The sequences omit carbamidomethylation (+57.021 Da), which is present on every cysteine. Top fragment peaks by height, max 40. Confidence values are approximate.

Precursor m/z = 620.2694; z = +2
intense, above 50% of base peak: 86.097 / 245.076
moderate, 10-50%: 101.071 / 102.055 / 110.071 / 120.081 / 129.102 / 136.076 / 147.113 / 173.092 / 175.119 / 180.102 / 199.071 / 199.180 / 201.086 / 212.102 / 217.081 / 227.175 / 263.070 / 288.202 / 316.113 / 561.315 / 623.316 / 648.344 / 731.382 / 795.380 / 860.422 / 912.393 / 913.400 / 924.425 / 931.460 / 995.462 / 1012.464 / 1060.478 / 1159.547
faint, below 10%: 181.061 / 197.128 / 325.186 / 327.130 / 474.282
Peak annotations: {"L/I immonium": 86.097, "b_2+": 245.076, "a_2+": 217.081, "y_1+": 175.119, "y_5+": 648.344, "y_6+": 795.380, "E immonium": 102.055, "y_6-CH4SO+": 731.382, "int. EA": 201.086, "y_8-CH4SO+": 931.460, "y_7-CH4SO+": 860.422, "y_4+": 561.315, "b_3+": 316.113, "y_2+": 288.202, "y_8+": 995.462, "y_7+": 924.425, "int. EA-CO": 173.092, "y_3+": 474.282}
Call: DEAEM[+15.9949]SSWLR
Estimated probability: 99%
Modified residues: oxidation on M5
Calculated mass: 1238.5238 Da
Mass error: +0.4 ppm
Intensity explained: 62%
Bond coverage: 8 of 9
From protein: Spectrin beta chain (Sptbn2, Q68FG2)
Taxon: Mus musculus
Neutral mass: 1238.524 Da

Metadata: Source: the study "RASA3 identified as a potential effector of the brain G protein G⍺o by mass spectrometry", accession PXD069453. Sample origin: Mus musculus. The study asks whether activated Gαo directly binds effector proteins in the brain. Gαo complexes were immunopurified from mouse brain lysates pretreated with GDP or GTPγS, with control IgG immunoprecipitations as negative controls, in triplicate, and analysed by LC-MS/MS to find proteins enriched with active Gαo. Sample details: material: whole brain lysate immunoprecipitate; treatment: control IgG IP; extract: gel plug in-gel tryptic digest. The proteins underwent trypsin digestion. The instrument used was Q Exactive Plus.